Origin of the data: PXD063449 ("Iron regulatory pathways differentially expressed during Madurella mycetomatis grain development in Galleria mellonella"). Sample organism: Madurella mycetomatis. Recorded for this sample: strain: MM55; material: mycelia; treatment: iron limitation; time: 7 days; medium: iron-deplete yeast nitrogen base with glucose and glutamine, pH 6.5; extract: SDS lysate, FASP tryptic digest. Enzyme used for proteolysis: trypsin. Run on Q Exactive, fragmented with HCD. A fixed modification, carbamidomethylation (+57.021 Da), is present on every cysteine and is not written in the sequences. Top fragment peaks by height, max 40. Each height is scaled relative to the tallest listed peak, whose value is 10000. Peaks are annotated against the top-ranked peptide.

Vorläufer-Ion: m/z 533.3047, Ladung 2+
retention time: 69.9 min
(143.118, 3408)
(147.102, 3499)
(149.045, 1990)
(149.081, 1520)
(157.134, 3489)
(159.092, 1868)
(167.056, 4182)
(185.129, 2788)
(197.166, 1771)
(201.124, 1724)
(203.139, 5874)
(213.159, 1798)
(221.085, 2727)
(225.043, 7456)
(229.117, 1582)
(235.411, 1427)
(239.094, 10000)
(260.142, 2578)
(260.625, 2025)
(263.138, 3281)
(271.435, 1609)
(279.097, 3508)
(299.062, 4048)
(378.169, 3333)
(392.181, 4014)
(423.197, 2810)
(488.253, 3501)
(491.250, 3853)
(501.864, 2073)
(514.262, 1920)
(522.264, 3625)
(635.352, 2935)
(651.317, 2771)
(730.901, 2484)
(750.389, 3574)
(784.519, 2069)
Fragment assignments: y2-H2O (185.129); y2 (203.139); b2 (260.142); b4 (488.253); b5 (651.317); b6 (750.389)
Assignment: MKLDYVLAL, 0.99
Mods: none; Chemical formula: C50H84N10O13S; Theoretical neutral mass: 1064.5940 Da; Mass error: +0.8 ppm; Intensity explained: 19%; Residues the ladder does not order: M1-K2, L3-D4, A8-L9